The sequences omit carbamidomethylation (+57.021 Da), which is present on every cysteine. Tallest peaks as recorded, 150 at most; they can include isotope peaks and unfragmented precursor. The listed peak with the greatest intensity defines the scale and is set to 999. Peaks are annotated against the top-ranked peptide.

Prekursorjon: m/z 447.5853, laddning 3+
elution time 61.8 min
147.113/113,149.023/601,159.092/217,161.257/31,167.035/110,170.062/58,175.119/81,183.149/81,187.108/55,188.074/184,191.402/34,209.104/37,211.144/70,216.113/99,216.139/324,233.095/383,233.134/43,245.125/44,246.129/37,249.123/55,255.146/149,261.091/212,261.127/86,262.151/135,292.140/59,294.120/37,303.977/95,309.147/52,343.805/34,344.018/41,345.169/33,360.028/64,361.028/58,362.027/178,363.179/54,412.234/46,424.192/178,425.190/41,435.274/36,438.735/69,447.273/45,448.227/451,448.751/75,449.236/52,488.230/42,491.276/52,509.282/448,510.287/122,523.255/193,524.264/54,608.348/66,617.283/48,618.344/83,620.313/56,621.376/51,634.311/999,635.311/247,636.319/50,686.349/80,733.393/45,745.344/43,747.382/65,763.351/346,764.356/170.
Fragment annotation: y1 = 147.113 | a2 = 233.134 | y5++ = 255.146 | b2 = 261.127 | int PGH = 292.140 | int PGHA = 363.179 | y4 = 412.234 | b3 = 424.192 | y5 = 509.282 | y5 M+1 = 510.287 | b4 = 523.255 | y6 = 608.348 | b5 = 620.313 | b6 = 733.393
Best match: M(+15.99)LYVPIVPGHAK - high
Cleavages seen: 8 of 11; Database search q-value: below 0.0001; Source protein: Ubiquitin-like modifier-activating enzyme 6 (UBA6, A4FV03); Residues: 992-1003; Observed mass: 1339.734 Da; Residues whose order the peaks leave open: M1-L2, G9-A11

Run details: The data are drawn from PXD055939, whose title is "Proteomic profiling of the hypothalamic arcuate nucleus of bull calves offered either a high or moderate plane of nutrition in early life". Sample species: Bos taurus. Sample details: material: hypothalamic arcuate nucleus. Protease for the digest: trypsin. The peptide ions were fragmented by HCD; the mass spectrometer was Q Exactive HF.